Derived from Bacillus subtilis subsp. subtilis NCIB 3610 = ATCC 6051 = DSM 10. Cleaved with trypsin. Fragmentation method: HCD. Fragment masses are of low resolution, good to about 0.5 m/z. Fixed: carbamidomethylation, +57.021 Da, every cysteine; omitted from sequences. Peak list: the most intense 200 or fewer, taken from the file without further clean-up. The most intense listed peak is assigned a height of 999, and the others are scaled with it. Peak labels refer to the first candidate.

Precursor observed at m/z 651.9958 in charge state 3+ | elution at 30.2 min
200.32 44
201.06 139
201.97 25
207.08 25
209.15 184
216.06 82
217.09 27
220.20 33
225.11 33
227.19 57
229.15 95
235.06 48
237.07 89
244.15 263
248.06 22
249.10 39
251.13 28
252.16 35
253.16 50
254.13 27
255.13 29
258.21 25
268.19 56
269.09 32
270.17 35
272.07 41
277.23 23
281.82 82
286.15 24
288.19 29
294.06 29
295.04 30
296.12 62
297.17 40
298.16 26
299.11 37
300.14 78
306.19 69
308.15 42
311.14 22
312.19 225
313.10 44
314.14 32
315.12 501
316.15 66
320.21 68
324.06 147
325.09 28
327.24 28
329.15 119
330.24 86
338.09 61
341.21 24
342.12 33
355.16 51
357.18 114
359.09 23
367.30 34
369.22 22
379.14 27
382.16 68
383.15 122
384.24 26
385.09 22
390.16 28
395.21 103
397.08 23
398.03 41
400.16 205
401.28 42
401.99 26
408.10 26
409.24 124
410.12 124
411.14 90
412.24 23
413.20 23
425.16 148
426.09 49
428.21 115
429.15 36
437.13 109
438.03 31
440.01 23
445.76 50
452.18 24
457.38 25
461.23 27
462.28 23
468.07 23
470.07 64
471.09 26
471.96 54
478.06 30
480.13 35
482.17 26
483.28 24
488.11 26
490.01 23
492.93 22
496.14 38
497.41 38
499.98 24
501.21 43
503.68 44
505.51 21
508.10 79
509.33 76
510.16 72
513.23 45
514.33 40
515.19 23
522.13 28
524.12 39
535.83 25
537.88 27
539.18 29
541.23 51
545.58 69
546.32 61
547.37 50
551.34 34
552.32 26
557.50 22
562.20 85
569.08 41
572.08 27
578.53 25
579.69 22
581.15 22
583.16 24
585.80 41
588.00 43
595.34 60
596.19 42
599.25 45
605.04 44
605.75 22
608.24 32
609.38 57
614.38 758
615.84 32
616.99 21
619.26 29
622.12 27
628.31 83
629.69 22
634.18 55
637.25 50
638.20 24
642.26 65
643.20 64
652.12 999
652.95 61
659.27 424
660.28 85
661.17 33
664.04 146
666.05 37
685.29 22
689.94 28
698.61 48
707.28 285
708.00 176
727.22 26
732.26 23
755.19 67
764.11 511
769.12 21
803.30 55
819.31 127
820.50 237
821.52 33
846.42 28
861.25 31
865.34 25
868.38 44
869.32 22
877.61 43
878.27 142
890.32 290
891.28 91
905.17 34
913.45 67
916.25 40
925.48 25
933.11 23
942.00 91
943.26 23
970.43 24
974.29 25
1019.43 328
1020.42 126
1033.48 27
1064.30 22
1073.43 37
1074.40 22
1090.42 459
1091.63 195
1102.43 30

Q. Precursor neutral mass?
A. 1952.966 Da, i.e. (m/z − 1.00728) × 3.

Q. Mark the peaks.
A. y2 +HR 312.19, y3 +L 425.16, y4 +H 562.20, y4++ 281.82, y5 +P 659.27, y6 +C 819.31, y7 +A 890.32, y8 +E 1019.43, y9 +A 1090.42, y9++ 545.58, y10++ +H 614.38, y11++ +V 664.04, y12++ +S 707.28, y13++ +L 764.11, y14++ +I 820.50, y16++ +AD 913.45, y17++ +G 942.00, b4 315.12, b5 +I 428.21, b6 +L 541.23, y5-NH3 642.26, a5 400.16, b7 or y17+++ 628.31, y3 13C 426.09, b5 13C 429.15, y5 13C 660.28, y7 13C 891.28, y8 13C 1020.42

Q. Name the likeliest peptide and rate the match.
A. AGADILSVHAEACPHLHR
Confidence: 99%